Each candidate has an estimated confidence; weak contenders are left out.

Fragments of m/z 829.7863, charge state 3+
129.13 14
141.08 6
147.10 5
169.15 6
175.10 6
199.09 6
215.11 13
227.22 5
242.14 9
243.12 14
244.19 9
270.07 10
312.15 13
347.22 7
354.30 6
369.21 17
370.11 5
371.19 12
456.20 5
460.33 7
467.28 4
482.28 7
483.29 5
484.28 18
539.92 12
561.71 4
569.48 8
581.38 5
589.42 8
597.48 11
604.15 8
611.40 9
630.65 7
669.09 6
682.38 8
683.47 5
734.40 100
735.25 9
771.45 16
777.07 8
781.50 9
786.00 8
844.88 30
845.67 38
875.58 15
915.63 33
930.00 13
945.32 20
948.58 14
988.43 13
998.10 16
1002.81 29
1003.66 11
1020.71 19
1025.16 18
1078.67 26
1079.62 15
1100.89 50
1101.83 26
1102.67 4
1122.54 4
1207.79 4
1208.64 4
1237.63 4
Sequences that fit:
1. ASEPVDSLPQKEKPGLETVLPPR (very strong, 99%)
Molecular formula: C110H183N29O36
Explained intensity: 44%
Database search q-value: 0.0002
Species: Mus musculus
Order not fixed by the main ion series: S2-E3, P4-V5, D6-L8, P9-E12, P14-E17, T18-V19
Peaks accounted for: b2-H2O 141.08, y1 175.10, b3-H2O 270.07, y3 369.21, y3 iso1 370.11, y4 482.28, b5 484.28, y10++ 539.92, y11++ 604.15, y6 682.38, y20+++ 734.40, a8 or y21-H2O+++ 771.45, b8-H2O 781.50, y15++ 844.88, y18++ 1002.81, y10 1078.67, y10 iso1 1079.62, y20++ 1100.89, y22++ 1208.64

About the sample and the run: The specimen is from Mus musculus. Experimental condition: strain: TX1072 female embryonic stem cell line or derived clone; material: embryonic stem cell nuclear extract; extract: anti-FLAG immunoprecipitation, on-bead digest. The protein sample was treated with trypsin for digestion. Which instrument and fragmentation? Orbitrap Fusion and HCD. Fragment tolerance: 0.5 m/z.